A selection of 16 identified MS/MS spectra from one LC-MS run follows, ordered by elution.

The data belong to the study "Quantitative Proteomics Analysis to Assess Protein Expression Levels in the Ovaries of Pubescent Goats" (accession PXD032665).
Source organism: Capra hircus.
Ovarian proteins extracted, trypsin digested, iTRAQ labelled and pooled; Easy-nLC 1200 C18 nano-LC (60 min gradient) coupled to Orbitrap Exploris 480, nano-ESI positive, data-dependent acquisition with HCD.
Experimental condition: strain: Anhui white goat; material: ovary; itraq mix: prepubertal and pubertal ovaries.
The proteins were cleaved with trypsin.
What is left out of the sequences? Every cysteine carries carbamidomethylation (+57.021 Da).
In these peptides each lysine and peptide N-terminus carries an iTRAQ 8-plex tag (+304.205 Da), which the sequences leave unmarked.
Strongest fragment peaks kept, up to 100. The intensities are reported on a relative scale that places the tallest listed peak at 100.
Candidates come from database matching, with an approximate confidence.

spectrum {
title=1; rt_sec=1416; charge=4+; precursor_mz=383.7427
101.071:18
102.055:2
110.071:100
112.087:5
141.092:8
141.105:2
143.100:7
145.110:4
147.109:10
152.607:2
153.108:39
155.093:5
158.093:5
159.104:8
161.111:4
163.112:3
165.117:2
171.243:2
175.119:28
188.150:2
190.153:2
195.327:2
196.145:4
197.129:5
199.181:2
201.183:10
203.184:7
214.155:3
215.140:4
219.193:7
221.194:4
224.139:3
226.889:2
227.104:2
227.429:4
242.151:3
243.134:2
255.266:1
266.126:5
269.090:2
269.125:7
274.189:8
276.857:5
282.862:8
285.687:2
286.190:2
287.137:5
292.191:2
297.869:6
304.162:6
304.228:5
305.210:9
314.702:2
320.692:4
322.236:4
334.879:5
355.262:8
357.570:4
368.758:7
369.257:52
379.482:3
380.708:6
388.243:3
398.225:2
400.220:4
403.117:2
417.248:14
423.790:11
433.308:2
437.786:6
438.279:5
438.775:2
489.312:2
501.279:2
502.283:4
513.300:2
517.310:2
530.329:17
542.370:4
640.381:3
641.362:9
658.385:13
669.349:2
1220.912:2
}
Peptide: KHQLLER - high
Precursor mass error: -2.5 ppm; Intensity explained: 55%
Assignments: immonium H 110.07, b1++ 369.26, y1 175.12, immonium Q 101.07, y4 530.33, y3 417.25, y5 658.39, intact tag 305.21, y5-NH3 641.36, b2++ 437.79, y2 304.16, immonium R-NH3 112.09, y1-NH3 158.09, y2-NH3 287.14, HQ internal 266.13, b3+++ 334.88, y3-NH3 400.22, LE-CO internal 215.14, y5-H2O++ 320.69, QL-CO internal 214.16, QL internal 242.15, y5-H2O 640.38, parent-NH3++++ 379.48, LE internal 243.13, y6++ 398.23, y4-NH3 513.30, immonium E 102.06, b2+++ 292.19

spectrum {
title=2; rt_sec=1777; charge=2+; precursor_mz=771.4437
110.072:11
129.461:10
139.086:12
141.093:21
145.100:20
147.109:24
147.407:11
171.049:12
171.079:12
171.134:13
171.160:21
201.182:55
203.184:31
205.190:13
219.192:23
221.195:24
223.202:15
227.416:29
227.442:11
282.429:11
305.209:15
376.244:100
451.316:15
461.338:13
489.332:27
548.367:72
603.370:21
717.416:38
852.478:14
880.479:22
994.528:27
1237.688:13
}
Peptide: AINNYNPK - high
Precursor mass error: -6.1 ppm; Intensity explained: 48%
Assignments: b1 376.24, y2 548.37, b4 717.42, b6 994.53, b2 489.33, b5 880.48, b3 603.37, intact tag 305.21, y1 451.32, a5 852.48, a2 461.34

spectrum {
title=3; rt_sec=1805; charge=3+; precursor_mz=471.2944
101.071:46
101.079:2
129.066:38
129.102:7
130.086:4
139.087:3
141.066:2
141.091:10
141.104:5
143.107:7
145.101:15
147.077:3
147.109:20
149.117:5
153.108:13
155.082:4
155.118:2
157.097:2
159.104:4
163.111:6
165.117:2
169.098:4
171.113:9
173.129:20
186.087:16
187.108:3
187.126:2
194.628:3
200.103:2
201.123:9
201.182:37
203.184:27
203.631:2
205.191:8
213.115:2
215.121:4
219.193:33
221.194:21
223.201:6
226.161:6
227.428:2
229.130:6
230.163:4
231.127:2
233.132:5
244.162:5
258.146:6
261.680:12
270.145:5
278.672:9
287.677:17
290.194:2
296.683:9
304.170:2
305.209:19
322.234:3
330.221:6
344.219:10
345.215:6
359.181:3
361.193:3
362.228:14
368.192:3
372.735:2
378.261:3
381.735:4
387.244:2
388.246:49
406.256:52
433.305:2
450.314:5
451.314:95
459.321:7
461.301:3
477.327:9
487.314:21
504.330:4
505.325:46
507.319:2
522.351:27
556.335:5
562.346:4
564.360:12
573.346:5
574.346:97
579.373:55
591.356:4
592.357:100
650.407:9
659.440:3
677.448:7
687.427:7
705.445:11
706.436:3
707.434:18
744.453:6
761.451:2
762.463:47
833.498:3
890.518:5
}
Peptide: TVSLGAGAK - high
Precursor mass error: -3.0 ppm; Intensity explained: 63%
Assignments: b3 592.36, b3-H2O 574.35, y1 451.31, y3 579.37, b1 406.26, b5 762.46, b2 505.33, GA-CO internal 101.07, GA internal 129.07, y2 522.35, b2-H2O 487.31, SL-CO internal 173.13, intact tag 305.21, y5 707.43, GAG internal 186.09, y2++ 261.68, a3 564.36, b4 705.45, SL internal 201.12, a2 477.33, LG internal 171.11, y4 650.41, b4-H2O 687.43, a4 677.45, b5-H2O 744.45, y1++ 226.16, b7 890.52, y3-NH3 562.35, VS-H2O internal 169.10, parent++ 706.44, b6 833.50, a1 378.26, VS internal 187.11, y3++ 290.19, AGA internal 200.10, y1-H2O 433.31

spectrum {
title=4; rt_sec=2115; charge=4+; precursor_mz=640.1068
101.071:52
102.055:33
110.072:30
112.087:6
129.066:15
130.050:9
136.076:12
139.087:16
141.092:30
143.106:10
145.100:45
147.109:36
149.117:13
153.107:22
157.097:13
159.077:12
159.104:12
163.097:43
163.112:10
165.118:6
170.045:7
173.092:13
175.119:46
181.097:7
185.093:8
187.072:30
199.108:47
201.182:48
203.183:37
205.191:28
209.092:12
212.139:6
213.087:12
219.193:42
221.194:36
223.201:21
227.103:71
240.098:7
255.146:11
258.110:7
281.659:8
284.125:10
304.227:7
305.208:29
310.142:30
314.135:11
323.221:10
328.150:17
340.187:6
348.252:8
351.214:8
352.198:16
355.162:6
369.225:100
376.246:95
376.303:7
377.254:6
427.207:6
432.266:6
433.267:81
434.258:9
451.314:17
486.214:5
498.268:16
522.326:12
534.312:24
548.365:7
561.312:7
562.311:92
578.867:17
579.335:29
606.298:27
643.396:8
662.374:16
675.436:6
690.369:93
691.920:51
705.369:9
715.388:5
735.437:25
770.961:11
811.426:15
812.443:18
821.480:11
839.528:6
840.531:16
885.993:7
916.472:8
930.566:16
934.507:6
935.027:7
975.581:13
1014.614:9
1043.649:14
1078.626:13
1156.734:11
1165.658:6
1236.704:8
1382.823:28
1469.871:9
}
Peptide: AGEQPETASPELLKEPPR - high
Precursor mass error: -1.1 ppm; Intensity explained: 49%
Assignments: y3 369.23, b1 376.25, b4 690.37, b3 562.31, b2 433.27, immonium Q 101.07, y9++ 691.92, y1 175.12, immonium E 102.06, PET-H2O internal 310.14, y9 1382.82, y10++ 735.44, a3 534.31, y7++ 578.87, PET internal 328.15, y5 930.57, y3-NH3 352.20, a4 662.37, y4 498.27, y6 1043.65, y6++ 522.33, y12++ 821.48, SPE internal 314.14, y11++ 770.96, y7 1156.73, y2-NH3 255.15, y10 1469.87, PELLKE internal 1014.61, a1 348.25, b6 916.47, y8++ 643.40, y3-H2O 351.21, y13++ 885.99, immonium R-NH3 112.09, EQP internal 355.16, LKE internal 675.44, y14++ 934.51, PEL internal 340.19

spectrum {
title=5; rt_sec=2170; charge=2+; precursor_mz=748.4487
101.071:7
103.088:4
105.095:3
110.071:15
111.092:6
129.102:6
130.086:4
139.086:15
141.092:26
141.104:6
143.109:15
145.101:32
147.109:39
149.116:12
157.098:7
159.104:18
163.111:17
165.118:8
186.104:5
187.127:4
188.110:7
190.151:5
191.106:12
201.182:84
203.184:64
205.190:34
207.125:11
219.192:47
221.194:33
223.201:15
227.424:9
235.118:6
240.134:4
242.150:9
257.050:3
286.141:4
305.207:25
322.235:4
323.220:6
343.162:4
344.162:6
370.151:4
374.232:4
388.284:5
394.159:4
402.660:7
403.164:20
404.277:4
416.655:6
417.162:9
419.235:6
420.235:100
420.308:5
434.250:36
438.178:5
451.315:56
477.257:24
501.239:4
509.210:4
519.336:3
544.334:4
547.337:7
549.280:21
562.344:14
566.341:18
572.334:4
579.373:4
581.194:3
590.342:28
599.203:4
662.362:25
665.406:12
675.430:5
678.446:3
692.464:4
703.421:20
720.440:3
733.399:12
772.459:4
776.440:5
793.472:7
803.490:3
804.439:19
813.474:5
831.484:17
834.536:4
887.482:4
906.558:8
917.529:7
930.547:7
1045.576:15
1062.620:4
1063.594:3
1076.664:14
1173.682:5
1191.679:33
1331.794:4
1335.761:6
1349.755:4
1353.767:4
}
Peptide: EIDAALQK - high
Precursor mass error: -2.6 ppm; Intensity explained: 17%
Assignments: y1 451.32, b1 434.25, b3 662.36, b5 804.44, b7 1045.58, y2-NH3 562.34, b4 733.40, immonium Q 101.07, b6 917.53, b2 547.34, a5 776.44, y3-NH3 675.43, y5 834.54, y2 579.37, y3 692.46, a2 519.34

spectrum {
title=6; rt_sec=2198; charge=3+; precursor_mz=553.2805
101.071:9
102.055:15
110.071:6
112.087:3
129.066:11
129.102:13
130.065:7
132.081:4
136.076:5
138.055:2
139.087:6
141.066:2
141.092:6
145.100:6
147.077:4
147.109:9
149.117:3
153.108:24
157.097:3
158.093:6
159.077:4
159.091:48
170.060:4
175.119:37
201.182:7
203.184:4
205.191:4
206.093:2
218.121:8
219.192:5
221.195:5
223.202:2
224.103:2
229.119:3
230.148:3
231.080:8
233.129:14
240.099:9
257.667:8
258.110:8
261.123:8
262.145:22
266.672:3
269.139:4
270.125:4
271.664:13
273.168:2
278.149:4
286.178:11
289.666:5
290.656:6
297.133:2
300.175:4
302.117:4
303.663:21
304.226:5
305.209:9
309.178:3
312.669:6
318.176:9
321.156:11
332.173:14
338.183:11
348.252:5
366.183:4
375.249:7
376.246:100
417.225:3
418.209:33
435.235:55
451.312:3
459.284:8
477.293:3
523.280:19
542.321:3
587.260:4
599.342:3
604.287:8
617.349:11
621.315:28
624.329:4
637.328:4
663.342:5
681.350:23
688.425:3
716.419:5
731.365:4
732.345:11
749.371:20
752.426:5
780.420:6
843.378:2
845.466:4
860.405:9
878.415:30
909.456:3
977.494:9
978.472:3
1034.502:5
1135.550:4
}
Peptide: AM(+15.99)TGVEQWPYR - high
Precursor mass error: -2.4 ppm; Intensity explained: 65%
Assignments: b1 376.25, y3 435.24, immonium W 159.09, y1 175.12, y3-NH3 418.21, y6 878.42, y4 621.32, b4 681.35, y5 749.37, b2 523.28, immonium E 102.06, PY-CO internal 233.13, GV-CO internal 129.10, y2 338.18, y2-NH3 321.16, y5-NH3 732.35, y7 977.49, y6-H2O 860.41, intact tag 305.21, immonium Q 101.07, EQ-H2O internal 240.10, b2-CH4SO 459.28, EQ internal 258.11, y3++ 218.12, PY internal 261.12, y4-NH3 604.29, b5 780.42, y1-NH3 158.09, immonium Y 136.08, a1 348.25, y8 1034.50, b4-H2O 663.34, b5-CH4SO 716.42, a5 752.43, b3 624.33, y9 1135.55, TG internal 159.08, b6-CH4SO 845.47, GV internal 157.10, immonium R-NH3 112.09, b6 909.46, y3-H2O 417.23, VE internal 229.12, TG-H2O internal 141.07

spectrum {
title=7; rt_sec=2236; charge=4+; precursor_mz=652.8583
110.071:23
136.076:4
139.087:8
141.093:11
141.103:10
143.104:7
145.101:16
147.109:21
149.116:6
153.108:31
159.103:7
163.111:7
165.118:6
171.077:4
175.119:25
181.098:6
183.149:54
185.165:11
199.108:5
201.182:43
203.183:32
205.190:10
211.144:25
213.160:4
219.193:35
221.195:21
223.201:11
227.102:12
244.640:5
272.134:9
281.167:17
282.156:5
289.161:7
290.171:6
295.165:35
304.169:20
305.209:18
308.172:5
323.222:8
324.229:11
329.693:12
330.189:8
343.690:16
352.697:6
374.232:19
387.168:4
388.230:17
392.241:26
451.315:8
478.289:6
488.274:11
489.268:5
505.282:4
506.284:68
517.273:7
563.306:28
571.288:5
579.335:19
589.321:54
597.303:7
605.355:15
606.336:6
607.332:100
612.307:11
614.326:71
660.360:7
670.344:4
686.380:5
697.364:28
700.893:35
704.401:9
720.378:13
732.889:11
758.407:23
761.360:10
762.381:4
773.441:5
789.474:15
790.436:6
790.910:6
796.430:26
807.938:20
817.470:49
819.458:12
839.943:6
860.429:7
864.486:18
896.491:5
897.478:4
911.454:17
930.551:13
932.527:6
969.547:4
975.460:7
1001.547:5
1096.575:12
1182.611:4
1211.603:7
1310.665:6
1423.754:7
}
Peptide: SNTPILVDGKDVM(+15.99)PEVNR - high
Precursor mass error: -4.2 ppm; Intensity explained: 49%
Assignments: b3 607.33, y5 614.33, b2 506.28, b3-H2O 589.32, b5 817.47, y10-CH4SO++ 700.89, y6-CH4SO 697.36, y7-CH4SO 796.43, b1 392.24, y1 175.12, y12-CH4SO++ 807.94, a3 579.34, y13-CH4SO++ 864.49, y3 388.23, y8-CH4SO 911.45, a5 789.47, DGK internal 605.36, b6 930.55, DGKD internal 720.38, y10++ 732.89, b2-H2O 488.27, PIL internal 324.23, y6 761.36, y2-NH3 272.13, b4 704.40, y2 289.16, y5-NH3 597.30, y7 860.43, y4 517.27, y8 975.46, a2 478.29, y12++ 839.94, b4-H2O 686.38, y13++ 896.49, y15++ 1001.55, b2-NH3 489.27, y15-CH4SO++ 969.55

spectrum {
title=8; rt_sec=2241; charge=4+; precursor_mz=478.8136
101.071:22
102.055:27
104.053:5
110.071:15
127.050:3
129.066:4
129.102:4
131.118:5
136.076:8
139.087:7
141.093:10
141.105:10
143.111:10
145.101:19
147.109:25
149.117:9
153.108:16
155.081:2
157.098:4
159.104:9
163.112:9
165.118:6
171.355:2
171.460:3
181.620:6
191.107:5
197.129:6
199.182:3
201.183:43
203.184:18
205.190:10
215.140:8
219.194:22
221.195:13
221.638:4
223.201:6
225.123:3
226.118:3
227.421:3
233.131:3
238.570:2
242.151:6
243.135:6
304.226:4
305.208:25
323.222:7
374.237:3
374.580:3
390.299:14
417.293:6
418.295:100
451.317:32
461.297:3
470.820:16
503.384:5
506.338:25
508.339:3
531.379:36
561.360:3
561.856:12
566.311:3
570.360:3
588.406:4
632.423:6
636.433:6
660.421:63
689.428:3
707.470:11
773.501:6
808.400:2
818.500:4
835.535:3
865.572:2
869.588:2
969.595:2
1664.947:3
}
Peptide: LIELQAGKK - high
Precursor mass error: -1.7 ppm; Intensity explained: 48%
Assignments: b1 418.30, b3 660.42, b2 531.38, y1 451.32, immonium E 102.06, y4++ 506.34, intact tag 305.21, immonium Q 101.07, y3++ 470.82, a1 390.30, y5-NH3++ 561.86, a3 632.42, b4 773.50, a2 503.38, AGK internal 561.36, y7+++ 461.30

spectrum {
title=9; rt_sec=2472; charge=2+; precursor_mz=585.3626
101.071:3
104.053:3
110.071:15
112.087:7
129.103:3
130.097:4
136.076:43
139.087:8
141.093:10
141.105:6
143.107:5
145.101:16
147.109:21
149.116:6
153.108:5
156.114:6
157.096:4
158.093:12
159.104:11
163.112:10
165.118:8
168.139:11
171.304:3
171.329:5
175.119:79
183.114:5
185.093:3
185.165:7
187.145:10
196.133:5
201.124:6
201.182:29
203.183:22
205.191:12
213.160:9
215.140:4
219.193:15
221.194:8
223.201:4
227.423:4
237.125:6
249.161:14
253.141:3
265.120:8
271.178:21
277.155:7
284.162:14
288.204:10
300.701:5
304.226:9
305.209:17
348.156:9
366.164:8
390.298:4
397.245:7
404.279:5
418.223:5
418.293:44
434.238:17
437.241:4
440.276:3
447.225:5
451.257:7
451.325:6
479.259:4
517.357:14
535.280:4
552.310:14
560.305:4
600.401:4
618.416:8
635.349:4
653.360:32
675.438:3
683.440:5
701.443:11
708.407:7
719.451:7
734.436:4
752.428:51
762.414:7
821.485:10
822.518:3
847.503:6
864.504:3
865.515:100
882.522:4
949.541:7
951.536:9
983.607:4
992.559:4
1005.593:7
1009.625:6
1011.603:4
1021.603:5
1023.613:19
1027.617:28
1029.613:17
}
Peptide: IVTTYIR - high
Precursor mass error: -1.4 ppm; Intensity explained: 38%
Assignments: y1 175.12, y6 752.43, b1 418.29, immonium Y 136.08, y5 653.36, y2-NH3 271.18, y3-NH3 434.24, b2 517.36, y4 552.31, y1-NH3 158.09, b4-H2O 701.44, y2 288.20, TTY-H2O internal 348.16, b3 618.42, TTY internal 366.16, immonium R-NH3 112.09, b4 719.45, y3 451.26, a1 390.30, b5 882.52, y4-NH3 535.28, b3-H2O 600.40, y5-H2O 635.35, b5-H2O 864.50

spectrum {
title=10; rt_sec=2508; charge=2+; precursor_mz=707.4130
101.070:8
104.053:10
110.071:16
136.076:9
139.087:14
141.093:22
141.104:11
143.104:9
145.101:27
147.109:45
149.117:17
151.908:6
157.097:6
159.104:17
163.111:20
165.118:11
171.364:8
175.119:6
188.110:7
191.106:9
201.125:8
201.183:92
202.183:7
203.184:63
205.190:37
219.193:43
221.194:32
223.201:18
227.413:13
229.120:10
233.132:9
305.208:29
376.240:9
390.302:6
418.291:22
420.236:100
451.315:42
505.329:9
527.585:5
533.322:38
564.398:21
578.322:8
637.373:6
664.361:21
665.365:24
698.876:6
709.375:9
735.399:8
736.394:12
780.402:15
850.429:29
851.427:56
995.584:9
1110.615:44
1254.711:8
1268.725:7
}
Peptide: DLMADLK - fairly high
Precursor mass error: -3.1 ppm; Intensity explained: 24%
Assignments: b1 420.24, y1 451.32, b2 533.32, b5 850.43, y2 564.40, b3 664.36, immonium M 104.05, a2 505.33, b4 735.40

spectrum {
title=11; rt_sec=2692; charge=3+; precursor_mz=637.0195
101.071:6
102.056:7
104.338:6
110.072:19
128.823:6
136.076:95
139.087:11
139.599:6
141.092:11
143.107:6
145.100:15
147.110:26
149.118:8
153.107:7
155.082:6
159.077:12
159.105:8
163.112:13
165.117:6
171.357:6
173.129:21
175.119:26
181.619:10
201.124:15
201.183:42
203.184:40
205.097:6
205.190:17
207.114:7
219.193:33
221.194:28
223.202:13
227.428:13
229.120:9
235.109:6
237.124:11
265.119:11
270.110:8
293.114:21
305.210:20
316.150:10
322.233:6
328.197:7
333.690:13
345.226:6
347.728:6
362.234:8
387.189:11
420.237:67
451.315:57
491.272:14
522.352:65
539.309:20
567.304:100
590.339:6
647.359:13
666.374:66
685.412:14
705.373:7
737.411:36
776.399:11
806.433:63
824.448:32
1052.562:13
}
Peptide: DFVASIDATYAK - high
Precursor mass error: -4.6 ppm; Intensity explained: 57%
Assignments: b2 567.30, immonium Y 136.08, b1 420.24, b3 666.37, y2 522.35, b5-H2O 806.43, y1 451.32, b4 737.41, b5 824.45, SI-CO internal 173.13, a2 539.31, intact tag 305.21, SI internal 201.12, y3 685.41, b7 1052.56, AS internal 159.08, TY-CO internal 237.12, TY internal 265.12, SID internal 316.15

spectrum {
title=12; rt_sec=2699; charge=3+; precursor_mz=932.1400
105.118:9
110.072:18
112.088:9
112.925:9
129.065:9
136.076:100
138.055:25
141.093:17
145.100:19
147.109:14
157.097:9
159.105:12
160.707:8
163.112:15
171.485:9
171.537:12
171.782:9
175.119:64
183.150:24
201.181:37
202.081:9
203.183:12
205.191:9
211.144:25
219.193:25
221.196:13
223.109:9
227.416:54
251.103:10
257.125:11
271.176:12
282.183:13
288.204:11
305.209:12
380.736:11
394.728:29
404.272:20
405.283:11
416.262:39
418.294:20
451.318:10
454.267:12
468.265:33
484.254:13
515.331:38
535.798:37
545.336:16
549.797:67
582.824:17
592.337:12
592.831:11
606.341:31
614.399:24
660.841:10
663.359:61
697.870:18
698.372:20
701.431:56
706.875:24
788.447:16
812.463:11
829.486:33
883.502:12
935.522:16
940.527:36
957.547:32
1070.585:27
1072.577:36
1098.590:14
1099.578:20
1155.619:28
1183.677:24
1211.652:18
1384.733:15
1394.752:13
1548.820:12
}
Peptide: TRPEFYLNSYM(+15.99)DQQSVVGAIR - high
Precursor mass error: -2.9 ppm; Intensity explained: 59%
Assignments: immonium Y 136.08, b6++ 549.80, y1 175.12, b8++ 663.36, y7 701.43, y4 416.26, y5 515.33, y10 1072.58, y9-NH3 940.53, b5++ 468.27, y8 829.49, y9 957.55, b7++ 606.34, b4++ 394.73, a6 1070.59, y6 614.40, b9++ 706.88, a7 1183.68, b9-NH3++ 698.37, b7 1211.65, b9-H2O++ 697.87, b2-NH3 545.34, b5 935.52, b4 788.45, b6 1098.59, b9-H2O 1394.75, y2-NH3 271.18, y2 288.20, y8-NH3 812.46, QQ internal 257.13, SY internal 251.10, GA internal 129.07, SY-CO internal 223.11, immonium R-NH3 112.09, NS internal 202.08, VG internal 157.10

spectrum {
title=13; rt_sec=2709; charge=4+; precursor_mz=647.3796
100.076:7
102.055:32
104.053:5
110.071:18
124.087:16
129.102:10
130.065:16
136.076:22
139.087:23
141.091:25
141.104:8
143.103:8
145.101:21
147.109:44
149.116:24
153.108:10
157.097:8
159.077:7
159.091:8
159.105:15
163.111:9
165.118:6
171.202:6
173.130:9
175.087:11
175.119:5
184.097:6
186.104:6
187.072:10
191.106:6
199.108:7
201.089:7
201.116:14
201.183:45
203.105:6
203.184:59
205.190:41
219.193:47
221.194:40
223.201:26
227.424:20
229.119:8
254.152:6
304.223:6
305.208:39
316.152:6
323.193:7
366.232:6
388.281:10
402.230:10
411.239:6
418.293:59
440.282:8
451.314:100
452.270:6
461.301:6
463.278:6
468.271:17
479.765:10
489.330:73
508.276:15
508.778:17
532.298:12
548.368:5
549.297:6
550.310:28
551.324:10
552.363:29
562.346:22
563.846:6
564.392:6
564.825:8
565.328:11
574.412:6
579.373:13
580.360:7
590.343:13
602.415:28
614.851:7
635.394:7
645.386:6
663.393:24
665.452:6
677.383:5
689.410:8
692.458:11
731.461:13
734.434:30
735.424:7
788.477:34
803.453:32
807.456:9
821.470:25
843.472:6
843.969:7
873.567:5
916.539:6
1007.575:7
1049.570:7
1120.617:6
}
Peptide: LALEGLTEDKENLTK - high
Precursor mass error: -5.8 ppm; Intensity explained: 25%
Assignments: y1 451.31, b2 489.33, b1 418.29, b5 788.48, immonium E 102.06, y2 552.36, b3 602.42, b4 731.46, y9++ isotope 843.97, y13++ 1049.57, y3 665.45, y9++ 843.47, a3 574.41
Probable second peptide in the scan: SASLASIDAELQK/3 at m/z 647.71, with b2 463.28, b3 550.31, y2 579.37, b4 663.39, y3 692.46, b5 734.43

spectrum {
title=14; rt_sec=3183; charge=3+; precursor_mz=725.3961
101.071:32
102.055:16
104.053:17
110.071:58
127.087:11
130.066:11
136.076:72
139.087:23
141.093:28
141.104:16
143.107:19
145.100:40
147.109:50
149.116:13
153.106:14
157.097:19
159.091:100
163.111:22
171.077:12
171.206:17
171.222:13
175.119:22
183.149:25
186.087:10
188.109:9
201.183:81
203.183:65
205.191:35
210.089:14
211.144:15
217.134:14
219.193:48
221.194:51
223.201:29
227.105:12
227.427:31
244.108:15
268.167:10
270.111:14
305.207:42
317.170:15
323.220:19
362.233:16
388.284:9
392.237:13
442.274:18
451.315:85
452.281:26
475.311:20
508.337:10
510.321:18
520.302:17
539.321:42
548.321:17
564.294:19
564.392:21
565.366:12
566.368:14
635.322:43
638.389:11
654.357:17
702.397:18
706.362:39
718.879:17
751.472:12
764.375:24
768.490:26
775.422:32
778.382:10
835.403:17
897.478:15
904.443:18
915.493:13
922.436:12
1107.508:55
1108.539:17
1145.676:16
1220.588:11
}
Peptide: SQDEASAGGLWGFIK - high
Precursor mass error: +1.6 ppm; Intensity explained: 26%
Assignments: immonium W 159.09, y1 451.32, b9 1107.51, b3 635.32, immonium Q 101.07, y4 768.49, b4 764.38, y2 564.39, b6-H2O 904.44, b5 835.40, b2 520.30, immonium E 102.06, b1 392.24, y4-NH3 751.47, b6 922.44, b10 1220.59, AGG internal 186.09

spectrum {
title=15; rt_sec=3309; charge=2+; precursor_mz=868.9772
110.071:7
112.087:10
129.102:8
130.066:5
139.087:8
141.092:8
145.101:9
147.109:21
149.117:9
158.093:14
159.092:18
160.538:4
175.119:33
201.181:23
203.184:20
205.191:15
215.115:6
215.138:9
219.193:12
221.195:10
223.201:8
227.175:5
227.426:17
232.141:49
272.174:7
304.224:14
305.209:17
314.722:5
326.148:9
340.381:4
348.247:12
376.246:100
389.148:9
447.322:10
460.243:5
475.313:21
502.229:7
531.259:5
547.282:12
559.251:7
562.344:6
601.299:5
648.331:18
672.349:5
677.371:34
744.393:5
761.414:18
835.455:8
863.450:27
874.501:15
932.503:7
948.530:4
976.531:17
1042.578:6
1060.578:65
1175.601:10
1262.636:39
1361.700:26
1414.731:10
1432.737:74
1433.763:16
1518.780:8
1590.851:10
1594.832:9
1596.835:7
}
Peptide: AVSDWLITSVEGR - high
Precursor mass error: -0.8 ppm; Intensity explained: 60%
Assignments: b1 376.25, y9 1060.58, y2 232.14, y11 1262.64, b4 677.37, y1 175.12, b5 863.45, y12 1361.70, b2 475.31, y6 648.33, immonium W 159.09, y7 761.41, b6 976.53, intact tag 305.21, y8 874.50, y1-NH3 158.09, y5 547.28, a2 447.32, y10 1175.60, immonium R-NH3 112.09, IT internal 215.14, a5 835.46, SDWL internal 502.23, b3 562.34, y2-NH3 215.12, y9-H2O 1042.58, y7-NH3 744.39, y4 460.24, LI internal 227.18, y12-H2O++ 672.35

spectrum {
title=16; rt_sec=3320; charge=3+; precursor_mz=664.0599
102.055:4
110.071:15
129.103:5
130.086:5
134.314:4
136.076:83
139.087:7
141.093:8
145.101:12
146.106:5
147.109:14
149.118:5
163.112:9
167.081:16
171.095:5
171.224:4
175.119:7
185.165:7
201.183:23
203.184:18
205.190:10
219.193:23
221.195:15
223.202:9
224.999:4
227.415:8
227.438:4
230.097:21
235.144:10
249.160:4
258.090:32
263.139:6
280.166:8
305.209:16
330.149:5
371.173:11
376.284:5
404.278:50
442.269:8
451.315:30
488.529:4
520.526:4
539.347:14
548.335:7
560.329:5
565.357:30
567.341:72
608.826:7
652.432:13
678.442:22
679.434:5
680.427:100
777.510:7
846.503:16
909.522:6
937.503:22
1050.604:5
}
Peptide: VYIPCIYVLNK - high
Precursor mass error: -0.2 ppm; Intensity explained: 64%
Assignments: b3 680.43, immonium Y 136.08, b2 567.34, b1 404.28, PC internal 258.09, y1 451.32, y2 565.36, b5 937.50, y3 678.44, PC-CO internal 230.10, intact tag 305.21, a2 539.35, a3 652.43, IPC internal 371.17, YV-CO internal 235.14, y4 777.51, y2-NH3 548.34, YV internal 263.14, b6 1050.60, a1 376.28